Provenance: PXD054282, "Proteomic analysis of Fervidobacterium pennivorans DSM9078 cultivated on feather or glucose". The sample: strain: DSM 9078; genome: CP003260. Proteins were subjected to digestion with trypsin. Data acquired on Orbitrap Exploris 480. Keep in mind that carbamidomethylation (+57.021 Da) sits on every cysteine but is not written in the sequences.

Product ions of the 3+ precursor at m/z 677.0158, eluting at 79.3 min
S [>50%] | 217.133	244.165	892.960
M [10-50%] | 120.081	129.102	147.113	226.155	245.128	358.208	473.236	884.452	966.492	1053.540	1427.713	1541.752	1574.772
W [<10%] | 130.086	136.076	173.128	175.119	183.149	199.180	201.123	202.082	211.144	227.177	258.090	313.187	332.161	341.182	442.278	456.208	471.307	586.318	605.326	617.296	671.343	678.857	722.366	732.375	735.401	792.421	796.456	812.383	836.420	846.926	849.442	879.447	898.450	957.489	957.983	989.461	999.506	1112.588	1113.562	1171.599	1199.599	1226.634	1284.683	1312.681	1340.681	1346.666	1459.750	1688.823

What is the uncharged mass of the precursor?
It is 2028.026 Da, since (m/z − 1.00728) × 3 gives that value.

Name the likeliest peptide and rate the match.
PFSNNLFRPCPIIDNPK
Confidence: very high

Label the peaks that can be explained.
a2+ = 217.13 | y2+ = 244.17 | y15++ = 892.96 | y16++ = 966.49 | immonium F = 120.08 | b2+ = 245.13 | y1-H2O+ = 129.10 | y3+ = 358.21 | y1+ = 147.11 | y2-H2O+ = 226.16 | y4+ = 473.24 | y9+ = 1053.54 | y3-NH3+ = 341.18 | y11++ = 678.86 | y14++ = 849.44 | y5+ = 586.32 | y13++ = 792.42 | y7+ = 796.46 | y16-NH3++ = 957.98 | int(II-CO) = 199.18 | int(PI-CO) = 183.15 | b3+ = 332.16 | y4-NH3+ = 456.21 | y12++ = 735.40 | int(II) = 227.18 | y1-NH3+ = 130.09 | precursor-NH3+++ = 671.34 | int(PI) = 211.14 | int(SN) = 202.08 | y16-H2O++ = 957.49 | y10++ = 605.33 | int(PC) = 258.09 | b14++ = 836.42 | b10++ = 617.30 | b12++ = 722.37

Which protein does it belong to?
Fe-S oxidoreductase (Ferpe_0414, H9UAL1), residues 382 to 398.

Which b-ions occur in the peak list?
b2, b3, b10, b12 and b14.

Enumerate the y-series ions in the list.
y1, y2, y3, y4, y5, y7, y9, y10, y11, y12, y13, y14, y15 and y16.